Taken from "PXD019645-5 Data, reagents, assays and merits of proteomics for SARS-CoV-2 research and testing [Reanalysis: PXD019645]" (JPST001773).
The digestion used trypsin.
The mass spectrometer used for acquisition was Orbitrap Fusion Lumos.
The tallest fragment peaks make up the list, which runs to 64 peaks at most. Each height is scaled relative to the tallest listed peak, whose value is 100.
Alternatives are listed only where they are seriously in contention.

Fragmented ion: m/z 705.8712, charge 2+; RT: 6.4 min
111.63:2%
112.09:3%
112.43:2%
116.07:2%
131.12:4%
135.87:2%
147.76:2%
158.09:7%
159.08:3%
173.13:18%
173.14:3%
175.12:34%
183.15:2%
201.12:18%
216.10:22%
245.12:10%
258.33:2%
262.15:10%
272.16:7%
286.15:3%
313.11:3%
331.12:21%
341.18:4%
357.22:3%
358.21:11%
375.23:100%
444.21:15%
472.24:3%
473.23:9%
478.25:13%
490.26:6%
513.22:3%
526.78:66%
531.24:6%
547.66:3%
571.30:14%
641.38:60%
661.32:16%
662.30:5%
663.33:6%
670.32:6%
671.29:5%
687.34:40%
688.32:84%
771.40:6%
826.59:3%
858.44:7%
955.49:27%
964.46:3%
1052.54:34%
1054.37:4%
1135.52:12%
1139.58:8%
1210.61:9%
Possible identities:
#1 TVASPPSSLPQGNR (very strong)
Molecular formula: C59H99N19O21
Monoisotopic mass: 1409.7263 Da
Cleavages seen: 8 of 13
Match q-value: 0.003
Order not shown by the fragments: T1-V2, S8-L9, P10-N13
Ion assignments: {"imm R-NH3": 112.09, "y1-NH3": 158.09, "a2": 173.13, "y1": 175.12, "b2": 201.12, "b3": 272.16, "b4-H2O": 341.18, "y9^2+": 478.25, "y10^2+": 526.78, "y5": 571.30, "y7": 771.40, "y8": 858.44, "y9": 955.49, "y10": 1052.54, "y11": 1139.58, "y12": 1210.61}